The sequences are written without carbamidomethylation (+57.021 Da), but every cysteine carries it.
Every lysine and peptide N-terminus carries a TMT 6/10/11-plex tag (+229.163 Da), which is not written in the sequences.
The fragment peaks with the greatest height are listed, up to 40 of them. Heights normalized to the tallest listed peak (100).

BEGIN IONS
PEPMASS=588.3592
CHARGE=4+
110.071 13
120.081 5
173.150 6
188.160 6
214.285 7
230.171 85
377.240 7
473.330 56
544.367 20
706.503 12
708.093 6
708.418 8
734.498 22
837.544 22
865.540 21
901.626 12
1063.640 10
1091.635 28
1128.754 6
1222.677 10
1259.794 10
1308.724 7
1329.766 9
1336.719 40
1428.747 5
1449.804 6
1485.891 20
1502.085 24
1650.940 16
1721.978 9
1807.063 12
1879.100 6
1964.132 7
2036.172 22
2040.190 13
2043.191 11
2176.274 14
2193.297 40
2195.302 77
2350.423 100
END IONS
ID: FKMPEMNIKAPK, confident
Elemental formula: C97[13C]16H188N20[15N]4O24S2 | Monoisotopic mass: 2349.4088 Da | Precursor error: -0.5 ppm | Bond coverage: 9 of 11 | Protein match: Neuroblast differentiation-associated protein AHNAK (AHNAK, Q09666) | Taxon: Homo sapiens
Assignments: 473.330: y2 | 544.367: y3 | 901.626: y4 | 1128.754: y6 | 1259.794: y7 | 1485.891: y9 | 377.240: b1 | 734.498: b2 | 865.540: b3 | 1091.635: b5 | 1222.677: b6 | 1336.719: b7 | 1449.804: b8 | 1807.063: b9 | 706.503: a2 | 837.544: a3 | 1063.640: a5 | 1308.724: a7 | 2350.423: precursor | 120.081: imm F | 230.171: tag ion

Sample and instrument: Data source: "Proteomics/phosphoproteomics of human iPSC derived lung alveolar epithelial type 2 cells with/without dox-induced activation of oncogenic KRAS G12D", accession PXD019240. Sample from Homo sapiens. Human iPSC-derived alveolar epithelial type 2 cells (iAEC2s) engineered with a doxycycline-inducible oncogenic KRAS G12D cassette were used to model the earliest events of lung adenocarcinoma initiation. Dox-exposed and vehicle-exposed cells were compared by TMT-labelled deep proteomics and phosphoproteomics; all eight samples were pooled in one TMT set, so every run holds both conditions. Recorded for this sample: strain: iPSC line with NKX2-1 GFP and SFTPC tdTomato reporters; material: iPSC-derived alveolar epithelial type 2 cells; genotype: doxycycline-inducible KRAS G12D in AAVS1; extract: whole proteome; tmt mix: doxycycline vs vehicle. The protease here was trypsin. The instrument in this experiment was Q Exactive HF-X. Multiply charged fragments may be listed at their singly charged m/z, since the data were charge-deconvoluted.